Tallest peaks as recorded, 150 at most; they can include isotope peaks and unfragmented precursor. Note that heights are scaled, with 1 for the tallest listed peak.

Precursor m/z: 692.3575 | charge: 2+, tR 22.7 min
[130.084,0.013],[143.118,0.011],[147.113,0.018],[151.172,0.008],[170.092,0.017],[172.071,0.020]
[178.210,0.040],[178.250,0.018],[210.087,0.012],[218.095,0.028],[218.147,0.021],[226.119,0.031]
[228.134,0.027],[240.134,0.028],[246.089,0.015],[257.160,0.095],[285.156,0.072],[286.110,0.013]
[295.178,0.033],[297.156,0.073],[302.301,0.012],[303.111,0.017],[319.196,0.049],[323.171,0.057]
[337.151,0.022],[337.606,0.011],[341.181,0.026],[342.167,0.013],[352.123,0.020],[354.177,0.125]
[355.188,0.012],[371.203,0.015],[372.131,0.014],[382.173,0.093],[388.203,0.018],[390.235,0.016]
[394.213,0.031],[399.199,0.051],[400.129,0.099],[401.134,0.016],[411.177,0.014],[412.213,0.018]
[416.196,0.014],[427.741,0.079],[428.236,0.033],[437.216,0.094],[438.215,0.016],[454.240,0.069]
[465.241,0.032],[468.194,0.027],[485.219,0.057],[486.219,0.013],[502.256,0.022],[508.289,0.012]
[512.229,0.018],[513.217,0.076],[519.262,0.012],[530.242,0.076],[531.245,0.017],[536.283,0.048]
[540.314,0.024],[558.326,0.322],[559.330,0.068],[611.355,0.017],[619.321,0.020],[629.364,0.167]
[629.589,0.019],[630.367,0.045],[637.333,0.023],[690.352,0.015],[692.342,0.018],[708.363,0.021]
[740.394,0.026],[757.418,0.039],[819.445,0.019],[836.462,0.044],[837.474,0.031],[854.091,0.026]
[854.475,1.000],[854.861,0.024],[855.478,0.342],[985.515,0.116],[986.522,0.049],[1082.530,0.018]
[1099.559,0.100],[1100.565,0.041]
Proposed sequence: GGGLNMPQAPAATAK
Conf.: almost certain, 99%
Elemental formula: C58H98N18O19S
Calculated monoisotopic mass: 1382.6976 Da
Backbone bonds with an ion: 10 of 14
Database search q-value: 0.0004
Protein: Uncharacterized protein (I4F81_010423, A0ACC3CD66)
Position in protein: 688-702
Order not fixed by the main ion series: P10-A11, T13-A14
Peak labels: 854.475 y(9)+, 855.478 y(9)+ M+1, 558.326 y(6)+, 629.364 y(7)+, 985.515 y(10)+, 1099.559 y(11)+, 257.160 a(4)+, 382.173 b(5)-NH3+, 427.741 y(9)++, 530.242 b(6)+, 513.217 b(6)-NH3+, 297.156 int PQA, 285.156 b(4)+, 559.330 y(6)+ M+1, 399.199 b(5)+, 986.522 y(10)+ M+1, 319.196 y(3)+, 536.283 int PQAPAA, 630.367 y(7)+ M+1, 836.462 y(9)-H2O+, 1100.565 y(11)+ M+1, 757.418 y(8)+, 226.119 int PQ, 240.134 int APA, 218.095 int NM-CO, 228.134 int LN, 740.394 y(8)-NH3+, 341.181 int PAAT, 540.314 y(6)-H2O+, 172.071 b(3)+, 147.113 y(1)+, 512.229 b(6)-H2O+, 1082.530 y(11)-NH3+, 531.245 b(6)+ M+1, 611.355 y(7)-H2O+, 390.235 y(4)+, 246.089 int NM, 371.203 a(5)+, 416.196 int GLNM, 130.084 y(1)-NH3+

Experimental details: Organism: Pyropia haitanensis. Peptides were produced with trypsin as the protease. The peptide ions were fragmented by HCD; the mass spectrometer was Orbitrap Fusion Lumos.